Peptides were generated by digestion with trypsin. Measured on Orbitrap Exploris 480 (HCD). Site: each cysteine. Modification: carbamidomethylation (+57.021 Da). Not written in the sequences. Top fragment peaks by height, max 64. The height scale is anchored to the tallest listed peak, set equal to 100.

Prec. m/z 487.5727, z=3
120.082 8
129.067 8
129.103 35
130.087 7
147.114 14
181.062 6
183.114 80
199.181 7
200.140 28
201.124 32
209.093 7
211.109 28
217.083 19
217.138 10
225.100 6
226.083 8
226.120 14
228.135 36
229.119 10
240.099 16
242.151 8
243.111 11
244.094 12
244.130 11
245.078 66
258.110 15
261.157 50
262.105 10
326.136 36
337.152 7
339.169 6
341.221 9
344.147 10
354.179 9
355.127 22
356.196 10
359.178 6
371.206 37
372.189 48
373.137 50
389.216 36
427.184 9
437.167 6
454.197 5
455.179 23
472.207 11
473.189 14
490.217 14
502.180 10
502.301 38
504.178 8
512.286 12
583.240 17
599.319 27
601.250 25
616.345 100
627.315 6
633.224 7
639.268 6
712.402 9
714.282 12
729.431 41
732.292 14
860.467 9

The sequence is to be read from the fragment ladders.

Precursor neutral mass is 1459.696 Da (m/z 487.5727, charge state 3+).

The y ions, taken from the C-terminus, build up from water plus a proton (19.018):
y1 147.114: +128.096 = K
y2 261.157: +114.043 = N
y3 389.216: +128.059 = Q
y4 502.301: +113.085 = L/I
y5 616.345: +114.044 = N
y6 729.431: +113.086 = L/I
y7 860.467: +131.036 = M
Taking the last y ion from MH+ leaves 600.24 = an unresolved gap

Take a proton (1.007) as the start and read the b series from the N-terminus:
b2 229.119: +228.112 = perhaps D + L/I, or E + V, or M + P (order unknown)
b3 344.147: +115.028 = D
b4 473.189: +129.042 = E
b5 601.250: +128.061 = Q
b6 732.292: +131.042 = M

Partial sequence: [228.112 Da]DEQMLNLQNK. L is written for L/I.

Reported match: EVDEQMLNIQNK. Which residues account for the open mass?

- EV: calculated 228.111, observed 228.112
Calculated mass 1459.698 Da; observed 1459.696 Da.

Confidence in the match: confident
Identified fragments: y1 at 147.114 | y2 at 261.157 | y3 at 389.216 | y4 at 502.301 | y5 at 616.345 | y6 at 729.431 | y7 at 860.467 | b2 at 229.119 | b3 at 344.147 | b4 at 473.189 | b5 at 601.250 | b6 at 732.292 | y1-H2O at 129.103 | y1-NH3 at 130.087 | y2-NH3 at 244.130 | y3-H2O at 371.206 | y3-NH3 at 372.189 | y5-NH3 at 599.319 | y6-NH3 at 712.402 | b2-H2O at 211.109 | b3-H2O at 326.136 | b4-H2O at 455.179 | b5-H2O at 583.240 | b6-H2O at 714.282 | a2 at 201.124 | int(LN-CO) at 200.140 | int(DE-CO) at 217.083 | int(LN) at 228.135 | int(EQ-H2O) at 240.099 | int(IQ) at 242.151 | int(QN) at 243.111 | int(DE) at 245.078 | int(EQ) at 258.110 | int(LNI) at 341.221 | int(DEQ-H2O) at 355.127 | int(NIQ) at 356.196 | int(MLN) at 359.178 | int(DEQ) at 373.137 | int(VDEQ) at 472.207 | int(DEQM) at 504.178